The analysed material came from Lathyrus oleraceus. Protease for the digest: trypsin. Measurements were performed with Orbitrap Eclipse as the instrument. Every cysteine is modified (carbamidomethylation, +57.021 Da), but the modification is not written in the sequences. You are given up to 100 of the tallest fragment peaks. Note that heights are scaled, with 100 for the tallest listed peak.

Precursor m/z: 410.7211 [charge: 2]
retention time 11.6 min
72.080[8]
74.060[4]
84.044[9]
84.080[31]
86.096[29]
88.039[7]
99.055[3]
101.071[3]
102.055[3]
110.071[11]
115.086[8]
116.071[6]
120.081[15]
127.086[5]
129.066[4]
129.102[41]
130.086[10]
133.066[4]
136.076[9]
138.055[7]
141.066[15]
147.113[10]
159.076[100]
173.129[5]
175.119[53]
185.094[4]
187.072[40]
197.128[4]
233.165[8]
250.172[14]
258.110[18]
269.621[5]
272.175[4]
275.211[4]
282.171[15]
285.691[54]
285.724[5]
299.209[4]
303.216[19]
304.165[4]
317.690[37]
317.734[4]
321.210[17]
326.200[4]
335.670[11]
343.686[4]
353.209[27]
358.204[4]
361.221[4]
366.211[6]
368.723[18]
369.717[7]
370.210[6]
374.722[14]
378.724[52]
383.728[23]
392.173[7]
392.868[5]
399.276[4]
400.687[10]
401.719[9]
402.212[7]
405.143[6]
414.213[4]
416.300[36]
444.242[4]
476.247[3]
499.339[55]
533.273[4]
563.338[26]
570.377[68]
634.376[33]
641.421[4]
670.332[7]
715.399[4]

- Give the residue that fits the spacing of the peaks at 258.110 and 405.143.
  The gap amounts to 147.033; the matching residue is methionine (M) with oxidation at residue mass 147.035.

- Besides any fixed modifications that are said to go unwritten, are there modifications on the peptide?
  Yes. Mods: oxidation on M4.

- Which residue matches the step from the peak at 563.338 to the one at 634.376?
  The gap is 71.038, which matches alanine (A), residue mass 71.037.

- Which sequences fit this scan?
  DAAM(ox)LKR (prob. 0.99)

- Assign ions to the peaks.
  a2 = 159.076 | y5-CH4SO = 570.377 | y4-CH4SO = 499.339 | y5-CH4SO++ = 285.691 | y1 = 175.119 | precursor-CH4SO++ = 378.724 | b2 = 187.072 | y5++ = 317.690 | y3 = 416.300 | y5 = 634.376 | imm(K-NH3) = 84.080 | imm(L/I) = 86.096 | y6++ = 353.209 | y4 = 563.338 | y2 = 303.216 | b3 = 258.110 | y6-CH4SO++ = 321.210 | y4++ = 282.171 | y4-CH4SO++ = 250.172 | precursor-H2O++ = 401.719 | precursor-NH3++ = 402.212 | a1 = 88.039 | b4 = 405.143 | y3-NH3 = 399.276

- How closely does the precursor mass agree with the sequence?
  m/z calculated: 410.7209. Resulting error: +0.5 ppm.

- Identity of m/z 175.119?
  m/z: 175.119 | Ion: y1 | Description: the last residue (R), charge 1+

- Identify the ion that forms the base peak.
  m/z: 159.076 | Ion: a2 | Description: the first 2 residues (DA), charge 1+, minus CO